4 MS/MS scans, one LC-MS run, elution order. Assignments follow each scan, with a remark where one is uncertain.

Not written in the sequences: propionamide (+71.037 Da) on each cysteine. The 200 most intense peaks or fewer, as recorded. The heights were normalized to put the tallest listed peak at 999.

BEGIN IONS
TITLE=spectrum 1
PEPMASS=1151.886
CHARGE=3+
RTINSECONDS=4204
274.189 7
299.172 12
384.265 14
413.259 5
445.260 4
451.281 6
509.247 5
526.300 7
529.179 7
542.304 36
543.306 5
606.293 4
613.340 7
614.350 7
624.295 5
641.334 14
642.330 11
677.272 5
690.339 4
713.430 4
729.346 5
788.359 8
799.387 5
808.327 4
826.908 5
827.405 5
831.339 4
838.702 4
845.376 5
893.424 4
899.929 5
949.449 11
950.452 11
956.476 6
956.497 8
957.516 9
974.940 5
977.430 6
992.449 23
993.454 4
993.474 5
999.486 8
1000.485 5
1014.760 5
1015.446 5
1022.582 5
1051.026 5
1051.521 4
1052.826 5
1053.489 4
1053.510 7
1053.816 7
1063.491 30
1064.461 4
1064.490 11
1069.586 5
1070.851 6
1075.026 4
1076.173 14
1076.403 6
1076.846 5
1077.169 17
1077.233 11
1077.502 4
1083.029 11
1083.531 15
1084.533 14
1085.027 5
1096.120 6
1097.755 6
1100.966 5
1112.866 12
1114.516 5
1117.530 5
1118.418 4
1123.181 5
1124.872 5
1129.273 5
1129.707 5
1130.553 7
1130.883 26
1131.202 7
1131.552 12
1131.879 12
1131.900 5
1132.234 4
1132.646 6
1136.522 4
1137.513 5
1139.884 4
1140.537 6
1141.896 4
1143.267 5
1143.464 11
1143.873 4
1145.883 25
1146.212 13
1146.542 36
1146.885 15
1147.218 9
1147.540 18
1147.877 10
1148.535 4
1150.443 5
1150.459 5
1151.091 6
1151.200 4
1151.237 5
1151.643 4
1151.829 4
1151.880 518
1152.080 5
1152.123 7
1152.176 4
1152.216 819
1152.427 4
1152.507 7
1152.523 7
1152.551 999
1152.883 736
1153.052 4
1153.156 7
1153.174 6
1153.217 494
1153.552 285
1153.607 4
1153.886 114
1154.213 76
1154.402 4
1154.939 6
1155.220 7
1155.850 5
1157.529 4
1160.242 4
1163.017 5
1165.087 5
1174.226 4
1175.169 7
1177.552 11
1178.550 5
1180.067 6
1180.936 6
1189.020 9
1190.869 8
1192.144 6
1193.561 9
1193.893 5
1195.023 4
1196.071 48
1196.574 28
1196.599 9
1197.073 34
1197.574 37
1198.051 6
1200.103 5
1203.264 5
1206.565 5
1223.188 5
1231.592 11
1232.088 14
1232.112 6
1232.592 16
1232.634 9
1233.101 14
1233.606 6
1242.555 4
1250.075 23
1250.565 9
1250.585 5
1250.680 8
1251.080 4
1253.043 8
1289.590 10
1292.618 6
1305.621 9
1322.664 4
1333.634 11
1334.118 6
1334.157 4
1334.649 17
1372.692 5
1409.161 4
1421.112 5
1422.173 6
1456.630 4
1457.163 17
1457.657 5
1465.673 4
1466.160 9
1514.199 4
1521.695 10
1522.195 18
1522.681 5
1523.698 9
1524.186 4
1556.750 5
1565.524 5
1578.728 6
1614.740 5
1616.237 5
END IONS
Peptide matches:
1. VQALNDM[Oxidation]GFAPEPAVVM[Dioxidation]GHSGEDLPMVAPGNVR (confidence 0.25)
2. VQALNDM[Oxidation]GFAPEPAVVMGHSGEDLPM[Dioxidation]VAPGNVR (confidence 0.15)
Same sequence; the site is what is uncertain.
Matched peaks (first sequence): y2 = 274.189 | b3 = 299.172 | y4 = 445.260 | b5 = 526.300 | y5 = 542.304 | y5 iso1 = 543.306 | y6 = 613.340 | b6-NH3 = 624.295 | b6 = 641.334 | b7 = 788.359 | b8 = 845.376 | y17^2+ = 899.929 | y18^2+ = 949.449 | b9 = 992.449 | b9 iso1 = 993.454 | b10-CH4SO = 999.486 | b10-CH4SO iso1 = 1000.485 | b10 = 1063.491 | b10 iso1 = 1064.490 | y31^3+ = 1076.173 | y21^2+ = 1083.029 | y21^2+ iso1 = 1083.531 | prec-CH4SO^3+ = 1130.553 | prec-CH4SO^3+ iso1 = 1130.883 | prec-H2O^3+ = 1145.883 | prec-H2O^3+ iso1 = 1146.212 | prec-H2O^3+ iso2 = 1146.542 | prec-H2O^3+ iso3 = 1146.885 | prec^3+ = 1151.880 | y23^2+ = 1196.071 | y23^2+ iso1 = 1196.574 | y23^2+ iso2 = 1197.073 | y23^2+ iso3 = 1197.574 | y24^2+ = 1231.592 | y24^2+ iso1 = 1232.088 | y24^2+ iso2 = 1232.592 | y24^2+ iso3 = 1233.101 | b12 = 1289.590 | y26^2+ = 1333.634 | y29^2+ = 1521.695 | y29^2+ iso1 = 1522.195 | b15 = 1556.750

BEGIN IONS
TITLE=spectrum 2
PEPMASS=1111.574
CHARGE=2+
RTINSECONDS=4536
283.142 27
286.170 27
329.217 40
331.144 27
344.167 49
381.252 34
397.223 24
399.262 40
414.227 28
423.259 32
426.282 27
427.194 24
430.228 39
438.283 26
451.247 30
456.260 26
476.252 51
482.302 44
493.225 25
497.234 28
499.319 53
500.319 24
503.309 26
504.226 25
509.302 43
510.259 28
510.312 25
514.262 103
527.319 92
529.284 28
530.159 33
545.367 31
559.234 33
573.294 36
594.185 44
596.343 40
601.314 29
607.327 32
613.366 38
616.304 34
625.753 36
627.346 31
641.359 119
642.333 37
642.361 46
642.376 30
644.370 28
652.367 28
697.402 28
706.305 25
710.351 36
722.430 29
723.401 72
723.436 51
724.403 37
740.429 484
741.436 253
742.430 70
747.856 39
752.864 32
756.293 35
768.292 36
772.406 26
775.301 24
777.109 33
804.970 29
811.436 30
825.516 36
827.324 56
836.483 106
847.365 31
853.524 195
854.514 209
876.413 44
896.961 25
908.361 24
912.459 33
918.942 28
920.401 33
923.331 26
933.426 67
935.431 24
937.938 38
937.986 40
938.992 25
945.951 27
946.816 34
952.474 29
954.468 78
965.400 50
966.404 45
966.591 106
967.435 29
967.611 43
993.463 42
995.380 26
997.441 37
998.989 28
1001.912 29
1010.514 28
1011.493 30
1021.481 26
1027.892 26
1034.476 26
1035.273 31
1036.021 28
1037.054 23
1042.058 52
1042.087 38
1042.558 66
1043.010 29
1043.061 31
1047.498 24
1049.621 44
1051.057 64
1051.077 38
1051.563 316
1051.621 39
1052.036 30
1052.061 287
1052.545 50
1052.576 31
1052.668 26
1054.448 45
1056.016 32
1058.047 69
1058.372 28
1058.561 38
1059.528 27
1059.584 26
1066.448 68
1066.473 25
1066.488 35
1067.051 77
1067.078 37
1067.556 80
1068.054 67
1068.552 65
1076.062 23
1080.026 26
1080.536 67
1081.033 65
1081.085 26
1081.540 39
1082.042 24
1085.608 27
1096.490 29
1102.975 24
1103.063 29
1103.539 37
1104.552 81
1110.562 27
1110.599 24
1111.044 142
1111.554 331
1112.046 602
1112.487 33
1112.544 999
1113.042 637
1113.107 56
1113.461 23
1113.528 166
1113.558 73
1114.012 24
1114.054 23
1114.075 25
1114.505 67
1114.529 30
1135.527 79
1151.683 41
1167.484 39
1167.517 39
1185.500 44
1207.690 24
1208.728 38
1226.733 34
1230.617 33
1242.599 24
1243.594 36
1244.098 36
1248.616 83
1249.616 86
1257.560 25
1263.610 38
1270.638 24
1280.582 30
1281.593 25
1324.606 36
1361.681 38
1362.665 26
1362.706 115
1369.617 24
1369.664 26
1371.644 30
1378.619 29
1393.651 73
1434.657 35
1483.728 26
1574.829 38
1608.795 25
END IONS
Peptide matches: no peptide assigned

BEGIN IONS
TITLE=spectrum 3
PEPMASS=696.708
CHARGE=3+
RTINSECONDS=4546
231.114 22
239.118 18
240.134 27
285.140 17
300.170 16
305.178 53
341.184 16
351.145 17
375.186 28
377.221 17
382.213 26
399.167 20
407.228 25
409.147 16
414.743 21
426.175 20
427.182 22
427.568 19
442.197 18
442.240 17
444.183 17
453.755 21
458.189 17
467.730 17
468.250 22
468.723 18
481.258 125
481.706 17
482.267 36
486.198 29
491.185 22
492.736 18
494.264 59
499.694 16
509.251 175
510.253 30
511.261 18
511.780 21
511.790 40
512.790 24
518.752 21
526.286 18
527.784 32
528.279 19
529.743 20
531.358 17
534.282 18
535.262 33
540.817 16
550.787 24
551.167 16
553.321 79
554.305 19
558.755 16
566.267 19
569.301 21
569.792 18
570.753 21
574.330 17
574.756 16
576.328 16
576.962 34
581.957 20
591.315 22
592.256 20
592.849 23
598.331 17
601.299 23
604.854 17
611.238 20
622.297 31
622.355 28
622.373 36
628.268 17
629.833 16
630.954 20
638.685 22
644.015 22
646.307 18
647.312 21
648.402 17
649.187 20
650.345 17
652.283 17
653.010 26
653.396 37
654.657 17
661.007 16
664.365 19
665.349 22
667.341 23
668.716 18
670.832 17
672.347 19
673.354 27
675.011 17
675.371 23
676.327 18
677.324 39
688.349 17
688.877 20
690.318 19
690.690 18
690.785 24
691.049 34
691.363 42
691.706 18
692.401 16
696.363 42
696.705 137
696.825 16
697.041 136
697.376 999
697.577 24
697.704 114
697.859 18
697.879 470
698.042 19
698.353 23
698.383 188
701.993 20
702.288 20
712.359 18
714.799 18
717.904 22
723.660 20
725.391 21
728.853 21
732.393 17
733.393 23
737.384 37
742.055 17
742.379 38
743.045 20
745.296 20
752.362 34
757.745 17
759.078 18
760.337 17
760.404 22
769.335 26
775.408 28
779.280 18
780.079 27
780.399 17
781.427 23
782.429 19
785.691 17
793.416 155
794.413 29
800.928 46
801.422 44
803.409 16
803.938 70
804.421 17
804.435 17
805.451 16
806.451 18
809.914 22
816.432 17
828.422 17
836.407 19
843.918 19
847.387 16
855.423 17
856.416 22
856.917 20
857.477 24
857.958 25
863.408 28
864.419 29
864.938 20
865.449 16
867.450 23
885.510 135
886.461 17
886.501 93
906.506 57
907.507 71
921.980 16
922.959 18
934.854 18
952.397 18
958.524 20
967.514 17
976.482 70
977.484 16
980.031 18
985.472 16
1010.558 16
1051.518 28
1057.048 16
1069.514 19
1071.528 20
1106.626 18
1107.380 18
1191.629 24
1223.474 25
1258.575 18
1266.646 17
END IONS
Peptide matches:
1. SSSIIHEIDSILGNKPYSK (confidence 0.85)
PTMs: none
Elemental formula: C92H150N24O31
Residues the ladder does not order: S3-I4, E7-I8, G13-N14, P16-K19
Matched peaks: y4-NH3^2+ = 239.118 | b4 = 375.186 | y8^2+ = 453.755 | y4 = 494.264 | b10^2+ = 535.262 | y5 = 622.355 | y17^3+ = 638.685 | prec-H2O^3+ = 690.690 | prec^3+ = 696.705 | prec^3+ iso1 = 697.041 | y13^2+ = 732.393 | y7-H2O = 775.408 | y7 = 793.416 | y7 iso1 = 794.413 | y14^2+ = 800.928 | y15^2+ = 857.477 | b8 = 867.450 | y8 = 906.506 | b10-H2O = 1051.518 | b10 = 1069.514 | y10 = 1106.626

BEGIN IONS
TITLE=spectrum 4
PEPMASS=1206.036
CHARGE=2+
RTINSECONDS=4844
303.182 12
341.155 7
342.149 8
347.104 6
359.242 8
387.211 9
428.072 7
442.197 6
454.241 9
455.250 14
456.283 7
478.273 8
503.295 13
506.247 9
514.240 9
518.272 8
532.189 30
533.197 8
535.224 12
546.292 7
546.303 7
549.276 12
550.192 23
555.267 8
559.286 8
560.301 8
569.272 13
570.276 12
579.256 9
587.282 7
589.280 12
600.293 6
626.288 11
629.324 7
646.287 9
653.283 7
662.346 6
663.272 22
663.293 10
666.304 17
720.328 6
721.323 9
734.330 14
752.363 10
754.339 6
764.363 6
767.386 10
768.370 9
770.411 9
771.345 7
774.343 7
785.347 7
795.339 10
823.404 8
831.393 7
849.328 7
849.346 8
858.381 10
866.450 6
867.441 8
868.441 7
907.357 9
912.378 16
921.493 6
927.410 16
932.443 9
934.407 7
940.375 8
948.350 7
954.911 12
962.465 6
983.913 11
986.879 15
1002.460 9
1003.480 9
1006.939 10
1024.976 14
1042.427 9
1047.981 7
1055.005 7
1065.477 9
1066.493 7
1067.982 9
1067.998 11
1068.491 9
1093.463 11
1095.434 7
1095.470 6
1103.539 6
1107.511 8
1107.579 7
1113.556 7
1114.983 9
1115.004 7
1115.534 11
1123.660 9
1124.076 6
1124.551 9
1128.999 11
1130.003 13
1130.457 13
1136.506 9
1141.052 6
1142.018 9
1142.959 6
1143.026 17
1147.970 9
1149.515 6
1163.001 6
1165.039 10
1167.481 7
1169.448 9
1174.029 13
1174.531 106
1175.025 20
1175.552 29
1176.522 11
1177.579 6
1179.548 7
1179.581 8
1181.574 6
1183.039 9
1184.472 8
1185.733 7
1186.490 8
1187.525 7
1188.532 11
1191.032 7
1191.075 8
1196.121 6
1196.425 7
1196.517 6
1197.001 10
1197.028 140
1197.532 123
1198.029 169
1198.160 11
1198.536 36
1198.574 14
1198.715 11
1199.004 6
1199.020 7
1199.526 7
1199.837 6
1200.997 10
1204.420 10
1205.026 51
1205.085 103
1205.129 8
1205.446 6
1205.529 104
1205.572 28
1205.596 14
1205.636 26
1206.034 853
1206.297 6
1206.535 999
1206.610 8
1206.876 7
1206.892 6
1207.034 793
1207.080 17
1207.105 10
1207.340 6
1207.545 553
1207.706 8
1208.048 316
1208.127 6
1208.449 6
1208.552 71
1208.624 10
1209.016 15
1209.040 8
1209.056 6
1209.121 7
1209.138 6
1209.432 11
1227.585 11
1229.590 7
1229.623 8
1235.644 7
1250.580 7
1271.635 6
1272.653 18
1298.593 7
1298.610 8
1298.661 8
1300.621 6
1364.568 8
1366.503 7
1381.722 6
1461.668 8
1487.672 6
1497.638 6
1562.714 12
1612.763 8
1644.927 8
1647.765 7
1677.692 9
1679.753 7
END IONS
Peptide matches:
1. EM[Oxidation]SWIADTYASTIGHYDINAH (confidence 0.95)
PTMs: oxidation on M2
Elemental formula: C106H151N27O36S
Residues the ladder does not order: E1-M2, S3-W4, S11-H15, N19-H21
Matched peaks: y3 = 341.155 | y4 = 454.241 | b4-H2O = 532.189 | b4-H2O iso1 = 533.197 | b4 = 550.192 | y5 = 569.272 | b5 = 663.272 | b6 = 734.330 | b7-CH4SO = 785.347 | b7 = 849.346 | y19^2+ = 1067.998 | y19^2+ iso1 = 1068.491 | b9-H2O = 1095.434 | prec-CH4SO^2+ = 1174.029 | b10 = 1184.472 | prec-H2O^2+ = 1197.028 | prec-H2O^2+ iso1 = 1197.532 | prec-H2O^2+ iso2 = 1198.029 | prec-H2O^2+ iso3 = 1198.536 | prec^2+ = 1206.034 | prec^2+ iso1 = 1206.535 | y11 = 1227.585 | y12 = 1298.610 | y13 = 1461.668 | y14 = 1562.714 | b15 = 1679.753

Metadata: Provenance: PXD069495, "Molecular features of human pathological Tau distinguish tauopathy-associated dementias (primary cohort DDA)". Taxon: Homo sapiens. Conditions of this sample: material: cerebral cortex; clinical group: chronic traumatic encephalopathy; extract: sarkosyl-insoluble fraction. Protein cleavage by trypsin. Acquired on timsTOF Pro.